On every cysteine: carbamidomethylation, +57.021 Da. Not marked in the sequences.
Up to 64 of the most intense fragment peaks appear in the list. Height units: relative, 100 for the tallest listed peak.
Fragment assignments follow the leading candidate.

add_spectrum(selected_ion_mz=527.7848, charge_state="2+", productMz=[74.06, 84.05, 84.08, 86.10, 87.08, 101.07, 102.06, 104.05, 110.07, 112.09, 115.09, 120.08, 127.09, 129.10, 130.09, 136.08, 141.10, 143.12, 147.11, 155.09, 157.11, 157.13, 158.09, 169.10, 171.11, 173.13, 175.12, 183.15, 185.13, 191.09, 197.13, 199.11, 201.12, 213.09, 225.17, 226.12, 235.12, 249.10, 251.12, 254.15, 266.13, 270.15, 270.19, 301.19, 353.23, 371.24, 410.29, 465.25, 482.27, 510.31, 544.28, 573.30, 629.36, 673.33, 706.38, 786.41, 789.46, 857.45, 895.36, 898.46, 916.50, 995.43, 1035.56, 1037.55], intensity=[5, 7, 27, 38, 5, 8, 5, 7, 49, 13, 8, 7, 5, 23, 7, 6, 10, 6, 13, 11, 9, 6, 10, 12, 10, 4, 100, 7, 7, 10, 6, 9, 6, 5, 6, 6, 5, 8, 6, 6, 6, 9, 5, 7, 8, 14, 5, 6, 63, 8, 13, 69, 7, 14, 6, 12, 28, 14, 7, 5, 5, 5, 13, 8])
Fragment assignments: y1 +R = 175.12, y5 = 573.30, y8 +LPD = 898.46, b2 +RL = 270.19, b4 +PD = 482.27, y1-H2O = 157.11, y1-NH3 = 158.09, b4-NH3 = 465.25, imm L/I = 86.10, imm R-NH3 = 112.09
Likeliest peptide: RLPDPSVDR
ID confidence: 95%
Molecular formula: C44H75N15O15
From protein: NAD-specific glutamate dehydrogenase (gdhB2, A0ABY3Z564)
Residues: 899-907
Measured neutral mass: 1053.555 Da
Order not fixed by the main ion series: P3-D4, P5-D8

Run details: Organism of origin: Streptomyces rimosus subsp. rimosus. The sample: material: cells. Digestion: trypsin. Instrument = Q Exactive HF. Processing: isotope clusters collapsed and converted to charge 1; other peaks left as measured.